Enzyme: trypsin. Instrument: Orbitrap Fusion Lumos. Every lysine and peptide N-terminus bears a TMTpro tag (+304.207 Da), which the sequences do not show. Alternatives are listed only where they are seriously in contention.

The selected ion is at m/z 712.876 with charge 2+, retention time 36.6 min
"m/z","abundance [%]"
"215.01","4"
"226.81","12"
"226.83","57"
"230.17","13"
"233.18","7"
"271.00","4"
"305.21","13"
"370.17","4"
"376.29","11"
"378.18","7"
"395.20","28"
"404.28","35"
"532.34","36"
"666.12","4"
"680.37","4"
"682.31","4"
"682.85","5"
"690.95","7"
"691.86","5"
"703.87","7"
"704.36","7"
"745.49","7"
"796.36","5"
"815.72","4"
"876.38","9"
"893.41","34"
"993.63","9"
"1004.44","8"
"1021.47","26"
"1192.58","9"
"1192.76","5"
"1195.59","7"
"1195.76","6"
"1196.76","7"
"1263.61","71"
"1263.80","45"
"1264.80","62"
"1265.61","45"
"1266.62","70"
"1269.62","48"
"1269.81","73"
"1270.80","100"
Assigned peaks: y3 +GYR (395.20), y6 +GTE (682.31), y7 +N (796.36), y8 +P (893.41), y9 +Q (1021.47), b1 +V (404.28), b2 +Q (532.34), y3-NH3 (378.18), y8-NH3 (876.38), y9-NH3 (1004.44), a1 (376.29), precursor-H2O²⁺ (703.87), precursor-NH3²⁺ (704.36), internal-PNGT (370.17), whole tag (305.21)
Leading candidate: VQPNGTEGYR
Estimated probability: 0.99
PTMs: only the fixed ones; Elemental formula: C55[13C]7H98N16[15N]2O20; Theoretical neutral mass: 1423.7380 Da; Matched intensity: 25%; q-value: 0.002; Residues whose order the peaks leave open: G5-E7, G8-R10